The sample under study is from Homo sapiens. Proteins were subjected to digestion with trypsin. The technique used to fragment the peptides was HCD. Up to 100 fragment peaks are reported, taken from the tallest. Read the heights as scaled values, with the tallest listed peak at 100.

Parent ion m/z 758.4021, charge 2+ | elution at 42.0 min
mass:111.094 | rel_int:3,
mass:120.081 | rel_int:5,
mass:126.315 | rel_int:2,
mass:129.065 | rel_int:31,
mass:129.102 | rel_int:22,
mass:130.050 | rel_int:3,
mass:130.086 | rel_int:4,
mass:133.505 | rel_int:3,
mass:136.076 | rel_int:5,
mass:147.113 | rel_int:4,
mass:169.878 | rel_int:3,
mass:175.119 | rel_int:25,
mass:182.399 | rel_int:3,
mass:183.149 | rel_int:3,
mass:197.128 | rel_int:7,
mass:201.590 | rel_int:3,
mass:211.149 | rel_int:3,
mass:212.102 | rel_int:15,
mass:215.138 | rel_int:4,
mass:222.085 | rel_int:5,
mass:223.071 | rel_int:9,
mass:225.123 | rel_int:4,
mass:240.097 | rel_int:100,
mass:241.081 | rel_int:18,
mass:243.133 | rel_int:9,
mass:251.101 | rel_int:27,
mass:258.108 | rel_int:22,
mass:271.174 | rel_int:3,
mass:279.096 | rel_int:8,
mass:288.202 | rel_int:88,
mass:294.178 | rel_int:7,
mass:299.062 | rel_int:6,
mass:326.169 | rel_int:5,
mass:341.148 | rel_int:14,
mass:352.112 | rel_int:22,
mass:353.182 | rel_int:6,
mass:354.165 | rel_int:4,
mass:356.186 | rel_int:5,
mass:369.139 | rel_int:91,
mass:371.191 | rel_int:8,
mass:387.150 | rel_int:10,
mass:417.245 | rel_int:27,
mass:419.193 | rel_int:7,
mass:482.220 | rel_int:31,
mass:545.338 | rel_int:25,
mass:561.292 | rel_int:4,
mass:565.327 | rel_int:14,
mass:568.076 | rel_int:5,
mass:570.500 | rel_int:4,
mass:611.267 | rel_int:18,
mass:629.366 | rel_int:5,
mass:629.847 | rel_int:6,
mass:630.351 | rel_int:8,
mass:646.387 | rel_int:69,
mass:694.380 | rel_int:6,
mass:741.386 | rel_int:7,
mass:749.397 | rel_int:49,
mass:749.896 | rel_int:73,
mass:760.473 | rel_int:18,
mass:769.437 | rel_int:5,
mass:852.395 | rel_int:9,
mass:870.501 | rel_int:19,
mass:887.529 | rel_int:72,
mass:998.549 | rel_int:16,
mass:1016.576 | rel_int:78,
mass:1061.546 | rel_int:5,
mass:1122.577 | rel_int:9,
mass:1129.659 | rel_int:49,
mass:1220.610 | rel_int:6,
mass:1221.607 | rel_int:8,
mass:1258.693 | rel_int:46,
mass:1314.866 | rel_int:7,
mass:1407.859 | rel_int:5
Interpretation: EQELEQLTKELR, probability 99%
PTMs: none
Elemental formula: C64H110N18O24
Monoisotopic mass: 1514.7940 Da
Error: -2.9 ppm
Matched intensity: 74%
Precursor neutral mass: 1514.790 Da
Assigned peaks:
175.119: y1
197.128: int. LT-H2O
215.138: int. LT
225.123: int. EL-H2O
240.097: b2-H2O
241.081: b2-NH3
243.133: int. EL
258.108: b2
271.174: y2-NH3
288.202: y2
353.182: int. QEL-H2O
369.139: b3-H2O
371.191: int. QEL
387.150: b3
417.245: y3
482.220: b4-H2O
545.338: y4
565.327: y9²⁺
611.267: b5-H2O
629.366: y5-NH3
629.847: y10²⁺
630.351: y10²⁺ isotope
646.387: y5
749.397: precursor-H2O²⁺
749.896: precursor-NH3²⁺
870.501: y7-NH3
887.529: y7
1016.576: y8
1129.659: y9
1258.693: y10